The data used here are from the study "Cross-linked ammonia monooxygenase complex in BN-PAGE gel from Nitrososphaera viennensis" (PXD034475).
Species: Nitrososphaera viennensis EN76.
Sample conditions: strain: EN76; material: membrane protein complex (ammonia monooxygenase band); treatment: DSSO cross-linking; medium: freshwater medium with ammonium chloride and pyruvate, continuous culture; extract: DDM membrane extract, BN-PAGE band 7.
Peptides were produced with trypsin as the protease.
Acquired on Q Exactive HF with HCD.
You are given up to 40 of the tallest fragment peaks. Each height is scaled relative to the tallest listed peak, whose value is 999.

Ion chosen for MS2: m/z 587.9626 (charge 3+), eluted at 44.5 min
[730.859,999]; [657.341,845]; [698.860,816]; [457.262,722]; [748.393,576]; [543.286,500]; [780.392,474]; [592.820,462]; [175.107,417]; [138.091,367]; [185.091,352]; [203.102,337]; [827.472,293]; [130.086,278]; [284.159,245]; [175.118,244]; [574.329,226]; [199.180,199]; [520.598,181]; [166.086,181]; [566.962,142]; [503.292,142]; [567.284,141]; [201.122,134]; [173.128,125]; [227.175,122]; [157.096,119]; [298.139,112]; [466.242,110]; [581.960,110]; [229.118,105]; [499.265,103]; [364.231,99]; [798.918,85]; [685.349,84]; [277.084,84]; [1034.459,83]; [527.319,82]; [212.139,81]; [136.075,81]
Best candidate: TTVM[Oxidation]EVGDGERLPSVR (prob. 0.99)
Modified residues: oxidation on M4
Theoretical neutral mass: 1760.8727 Da
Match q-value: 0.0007
From protein: Putative small-conductance mechanosensitive ion channel (NVIE_022350, A0A060HSQ9)
Organism: Nitrososphaera viennensis
Stretches of unproven order: G7-D8, G9-E10, R11-V15
Fragment assignments:
- y1, 175.118
- y6(2+), 364.231
- y8(2+), 457.262
- y10(2+), 543.286
- y11(2+), 592.820
- y12(2+), 657.341
- y13(2+), 730.859
- y14(2+), 780.392
- y14(3+), 520.598
- b2, 203.102
- y13-CH4SO(2+), 698.860
- y14-CH4SO(2+), 748.393
- b2-H2O, 185.091
- b3-H2O, 284.159
- a2, 175.107
- prec-H2O(3+), 581.960
- internal-VG, 157.096
- internal-TV-CO, 173.128
- internal-TV, 201.122
- internal-EV, 229.118
- internal-M[Oxidation]E, 277.084